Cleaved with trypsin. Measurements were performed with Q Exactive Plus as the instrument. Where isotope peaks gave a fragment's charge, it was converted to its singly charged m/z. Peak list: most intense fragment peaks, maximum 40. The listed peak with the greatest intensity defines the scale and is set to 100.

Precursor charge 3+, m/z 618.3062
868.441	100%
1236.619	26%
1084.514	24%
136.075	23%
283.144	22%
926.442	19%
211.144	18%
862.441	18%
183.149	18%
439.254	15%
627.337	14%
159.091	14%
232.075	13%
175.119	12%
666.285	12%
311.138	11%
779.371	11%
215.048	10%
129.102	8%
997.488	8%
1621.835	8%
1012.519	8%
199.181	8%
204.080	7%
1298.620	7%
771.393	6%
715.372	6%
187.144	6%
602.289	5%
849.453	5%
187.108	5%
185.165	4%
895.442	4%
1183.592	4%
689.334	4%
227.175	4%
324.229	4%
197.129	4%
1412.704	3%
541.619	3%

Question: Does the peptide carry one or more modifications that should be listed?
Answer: Yes. The peptide carries the following: carbamidomethylation on C2.

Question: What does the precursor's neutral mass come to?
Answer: 1851.897 Da, from (m/z − 1.00728) × 3.

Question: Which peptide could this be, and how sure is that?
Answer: AC[Carbamidomethyl]PLLDVSEPGSPHFAR
Match confidence: firm, 99%

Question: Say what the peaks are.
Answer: 175.119: y1; 183.149: internal PL-CO; 187.108: internal VS; 199.181: internal LL-CO; 204.080: a2; 211.144: internal PL; 227.175: internal LL; 232.075: b2; 324.229: internal PLL; 439.254: internal PLLD; 627.337: y5; 771.393: y7; 868.441: y8; 997.488: y9; 1084.514: y10; 1183.592: y11; 1298.620: y12; 1621.835: y15

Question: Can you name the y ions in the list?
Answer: y1, y5, y7, y8, y9, y10, y11, y12 and y15.

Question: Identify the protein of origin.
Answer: Putative hydro-lyase PA2116 (PA2116, Q9I1Z9), residues 63 to 79.

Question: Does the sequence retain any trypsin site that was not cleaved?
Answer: There are none.

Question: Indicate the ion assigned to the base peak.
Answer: Identity of m/z 868.441: y8 - the last 8 residues (PGSPHFAR), charge 1+.